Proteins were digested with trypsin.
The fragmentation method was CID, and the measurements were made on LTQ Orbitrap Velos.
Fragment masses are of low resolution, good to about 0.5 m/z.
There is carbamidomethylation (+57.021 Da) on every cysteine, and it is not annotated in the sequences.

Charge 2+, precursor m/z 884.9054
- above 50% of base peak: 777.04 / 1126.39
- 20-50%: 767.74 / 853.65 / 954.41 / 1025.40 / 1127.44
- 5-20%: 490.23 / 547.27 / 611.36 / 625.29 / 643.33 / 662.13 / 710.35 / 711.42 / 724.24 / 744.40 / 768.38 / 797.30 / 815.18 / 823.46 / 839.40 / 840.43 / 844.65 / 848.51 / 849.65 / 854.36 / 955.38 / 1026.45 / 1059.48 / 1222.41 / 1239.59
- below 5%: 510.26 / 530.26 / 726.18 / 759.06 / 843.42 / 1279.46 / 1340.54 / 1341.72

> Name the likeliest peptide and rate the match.
TDPDTLTADEYGPFAR, probability 0.99

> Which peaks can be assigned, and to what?
490.23 y4; 547.27 y5; 611.36 y11-H2O^2+; 625.29 b6-H2O; 643.33 b6; 710.35 y6; 711.42 y6 M+1; 726.18 b7-H2O; 744.40 b7; 777.04 y14^2+; 797.30 b8-H2O; 839.40 y7; 840.43 y7 M+1; 954.41 y8; 955.38 y8 M+1; 1025.40 y9; 1026.45 y9 M+1; 1059.48 b10; 1126.39 y10; 1127.44 y10 M+1; 1222.41 b11; 1239.59 y11; 1279.46 b12; 1340.54 y12; 1341.72 y12 M+1

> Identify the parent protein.
C-1-tetrahydrofolate synthase, cytoplasmic (pug, O96553), residues 538 to 553; the same sequence is also encoded elsewhere (other genes: 1).

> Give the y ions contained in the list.
y4, y5, y6, y7, y8, y9, y10, y11, y12 and y14.